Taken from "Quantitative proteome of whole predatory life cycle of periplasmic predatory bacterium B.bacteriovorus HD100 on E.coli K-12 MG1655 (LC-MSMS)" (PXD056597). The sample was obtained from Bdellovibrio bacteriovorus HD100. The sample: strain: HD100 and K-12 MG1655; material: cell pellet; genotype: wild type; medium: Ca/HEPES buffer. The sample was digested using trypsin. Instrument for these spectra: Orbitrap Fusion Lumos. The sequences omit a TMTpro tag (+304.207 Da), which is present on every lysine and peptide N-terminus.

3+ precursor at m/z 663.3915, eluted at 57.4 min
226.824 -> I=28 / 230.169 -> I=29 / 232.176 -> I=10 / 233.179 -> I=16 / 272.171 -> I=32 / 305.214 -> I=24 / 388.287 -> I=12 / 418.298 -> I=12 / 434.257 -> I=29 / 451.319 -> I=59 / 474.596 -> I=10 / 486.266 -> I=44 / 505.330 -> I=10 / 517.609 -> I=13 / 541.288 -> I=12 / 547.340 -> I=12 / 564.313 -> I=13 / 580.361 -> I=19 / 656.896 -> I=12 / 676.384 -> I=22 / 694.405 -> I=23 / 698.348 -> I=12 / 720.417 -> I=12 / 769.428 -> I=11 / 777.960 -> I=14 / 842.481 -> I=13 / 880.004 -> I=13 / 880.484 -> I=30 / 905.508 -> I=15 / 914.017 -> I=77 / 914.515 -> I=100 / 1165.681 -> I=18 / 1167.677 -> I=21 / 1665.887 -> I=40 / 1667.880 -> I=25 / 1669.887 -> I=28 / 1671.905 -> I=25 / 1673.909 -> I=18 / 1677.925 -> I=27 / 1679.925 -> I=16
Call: EIEKWNEK - almost certain
Molecular formula: C72[13C]21H149N15[15N]6O25; Theoretical neutral mass: 1987.1560 Da; Precursor mass error: -1.7 ppm; Backbone bonds with an ion: 7 of 7; Species: Bdellovibrio bacteriovorus; Order not fixed by the main ion series: none
Interpreted peaks: 305.214 (whole tag), 434.257 (b_1), 451.319 (y_1), 547.340 (b_2), 580.361 (y_2), 656.896 (y_5(2+)), 676.384 (b_3), 694.405 (y_3), 769.428 (b_7(2+)), 777.960 (y_7(2+)), 880.484 (y_4)